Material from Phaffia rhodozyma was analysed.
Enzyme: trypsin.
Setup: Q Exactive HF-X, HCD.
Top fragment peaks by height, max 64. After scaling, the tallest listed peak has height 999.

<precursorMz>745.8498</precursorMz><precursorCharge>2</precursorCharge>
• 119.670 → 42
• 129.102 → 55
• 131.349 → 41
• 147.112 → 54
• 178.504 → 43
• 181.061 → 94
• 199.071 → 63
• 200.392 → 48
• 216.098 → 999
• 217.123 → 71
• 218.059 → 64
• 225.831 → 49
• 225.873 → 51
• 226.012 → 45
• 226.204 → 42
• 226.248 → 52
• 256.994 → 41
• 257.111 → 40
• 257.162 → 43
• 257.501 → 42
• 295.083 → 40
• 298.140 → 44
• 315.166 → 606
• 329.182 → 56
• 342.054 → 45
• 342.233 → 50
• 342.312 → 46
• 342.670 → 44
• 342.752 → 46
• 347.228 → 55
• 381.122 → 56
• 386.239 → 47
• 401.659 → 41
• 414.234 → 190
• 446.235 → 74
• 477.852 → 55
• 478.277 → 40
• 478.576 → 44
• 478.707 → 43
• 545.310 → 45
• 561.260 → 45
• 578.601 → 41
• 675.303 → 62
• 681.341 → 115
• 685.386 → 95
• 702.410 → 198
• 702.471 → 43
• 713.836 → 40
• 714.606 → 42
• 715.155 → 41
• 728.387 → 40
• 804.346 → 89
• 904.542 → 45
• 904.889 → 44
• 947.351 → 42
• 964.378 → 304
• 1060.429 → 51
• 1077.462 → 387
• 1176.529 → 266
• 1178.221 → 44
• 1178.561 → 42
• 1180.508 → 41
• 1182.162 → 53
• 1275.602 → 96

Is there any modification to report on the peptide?
Yes, the peptide has carbamidomethylation on C6.

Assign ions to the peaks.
{"216.10": "b2", "315.17": "b3", "1077.46": "y9", "964.38": "y8", "1176.53": "y10", "414.23": "b4", "1275.60": "y11", "804.35": "y7", "446.24": "y4", "199.07": "b2-NH3", "675.30": "y6", "129.10": "y1-H2O", "147.11": "y1", "1060.43": "y9-NH3", "386.24": "a4", "561.26": "y5", "298.14": "b3-NH3", "947.35": "y8-NH3"}

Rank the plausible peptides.
SQVVIC[Carbamidomethyl]ENDNNAK - 99%

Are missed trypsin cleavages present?
No site was missed.